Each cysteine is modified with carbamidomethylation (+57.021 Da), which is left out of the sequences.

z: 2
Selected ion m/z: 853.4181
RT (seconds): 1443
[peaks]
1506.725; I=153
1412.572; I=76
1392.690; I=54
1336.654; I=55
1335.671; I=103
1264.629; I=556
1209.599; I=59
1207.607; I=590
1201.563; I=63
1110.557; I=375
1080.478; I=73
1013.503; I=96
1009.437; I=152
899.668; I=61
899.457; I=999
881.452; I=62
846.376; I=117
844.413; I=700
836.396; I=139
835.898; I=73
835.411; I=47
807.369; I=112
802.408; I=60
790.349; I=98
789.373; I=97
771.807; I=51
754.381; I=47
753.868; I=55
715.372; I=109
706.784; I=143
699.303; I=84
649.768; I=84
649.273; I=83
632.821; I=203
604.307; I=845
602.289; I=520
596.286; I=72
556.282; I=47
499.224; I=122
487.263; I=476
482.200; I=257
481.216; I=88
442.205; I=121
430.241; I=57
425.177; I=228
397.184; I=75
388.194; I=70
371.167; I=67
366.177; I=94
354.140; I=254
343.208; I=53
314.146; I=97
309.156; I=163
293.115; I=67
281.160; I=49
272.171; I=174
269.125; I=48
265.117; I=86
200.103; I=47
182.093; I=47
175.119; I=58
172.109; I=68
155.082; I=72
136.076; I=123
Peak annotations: internal GP = 155.082, a2 = 172.109, y1 = 175.119, b2-H2O = 182.093, b2 = 200.103, y2 = 272.171, internal PPN = 309.156, b4 = 314.146, y3 = 343.208, b5-NH3 = 354.140, internal GPPN = 366.177, b5 = 371.167, b6-NH3 = 425.177, y4 = 430.241, b6 = 442.205, b7-H2O = 481.216, b7-NH3 = 482.200, y5 = 487.263, b7 = 499.224, y6 = 602.289, y12++ = 604.307, y13++ = 632.821, y7 = 715.372, y17++ = 753.868, b10-NH3 = 790.349, y8 = 802.408, b10 = 807.369, prec-H2O++ = 844.413, y9-H2O = 881.452, y9 = 899.457, y10 = 1013.503, y11 = 1110.557, b14-H2O = 1201.563, y12 = 1207.607, y13 = 1264.629, y14 = 1335.671, y15 = 1392.690, y17 = 1506.725
Proposed peptides:
* QAGGGAGPPNPSLN[+0.9840]GSAPR - near certain, 99%
Elemental formula: C70H112N24O26
Monoisotopic mass: 1704.8180 Da
Precursor mass error: +2.2 ppm
Intensity explained: 80%
Backbone bonds with an ion: 16 of 18
Taxon: Mus musculus
Precursor neutral mass: 1704.822 Da
Residues whose order the peaks leave open: Q1-A2

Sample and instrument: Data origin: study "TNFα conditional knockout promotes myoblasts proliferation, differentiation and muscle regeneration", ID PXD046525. Biological source: Mus musculus. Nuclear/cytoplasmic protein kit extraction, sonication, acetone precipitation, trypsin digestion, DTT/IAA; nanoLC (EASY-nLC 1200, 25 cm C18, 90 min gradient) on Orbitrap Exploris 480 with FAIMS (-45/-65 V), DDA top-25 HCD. Conditions of this sample: material: primary myoblasts; genotype: floxed control (Tnf flox); time: 2 days differentiation; extract: cytoplasmic protein fraction. Digested with trypsin. Fragmentation: HCD; instrument: Orbitrap Exploris 480.